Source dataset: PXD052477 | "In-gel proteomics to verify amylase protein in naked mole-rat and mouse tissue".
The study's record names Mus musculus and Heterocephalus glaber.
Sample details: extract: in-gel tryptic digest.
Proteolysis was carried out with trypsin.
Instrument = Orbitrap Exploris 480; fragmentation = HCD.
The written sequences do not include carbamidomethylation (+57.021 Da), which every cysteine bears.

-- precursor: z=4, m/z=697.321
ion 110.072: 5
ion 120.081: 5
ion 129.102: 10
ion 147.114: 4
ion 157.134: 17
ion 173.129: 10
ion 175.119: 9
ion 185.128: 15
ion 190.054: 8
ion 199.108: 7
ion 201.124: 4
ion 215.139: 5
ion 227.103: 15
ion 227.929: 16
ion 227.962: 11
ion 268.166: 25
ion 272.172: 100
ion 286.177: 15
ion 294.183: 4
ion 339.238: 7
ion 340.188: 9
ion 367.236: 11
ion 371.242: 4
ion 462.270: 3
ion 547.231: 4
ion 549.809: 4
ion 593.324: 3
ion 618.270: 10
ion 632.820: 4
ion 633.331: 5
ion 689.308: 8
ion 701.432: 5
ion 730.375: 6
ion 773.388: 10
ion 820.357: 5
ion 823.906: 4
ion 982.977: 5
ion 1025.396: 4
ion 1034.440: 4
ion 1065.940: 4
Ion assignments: 120.08 -> Imm-F; 157.13 -> a2; 173.13 -> internal TV-CO; 175.12 -> y1; 185.13 -> b2; 199.11 -> internal PE-CO; 201.12 -> internal TV; 215.14 -> internal LT; 227.10 -> internal PE; 268.17 -> b3-H2O; 272.17 -> y2; 286.18 -> b3; 340.19 -> internal PEL; 367.24 -> b4-H2O; 547.23 -> y4; 593.32 -> b6-H2O; 618.27 -> y5; 689.31 -> y6; 820.36 -> y7
Shortlist:
1) ALTVPELTQQM[Oxidation]FDSKNM[Oxidation]MAACDPR [0.70]
2) ALTVPELTQQM[Oxidation]FDSKNMM[Oxidation]AACDPR [0.10]
3) ALTVPELTQQMFDSKNM[Oxidation]M[Oxidation]AACDPR [0.10]
Localization is not certain.
Measured neutral mass: 2785.255 Da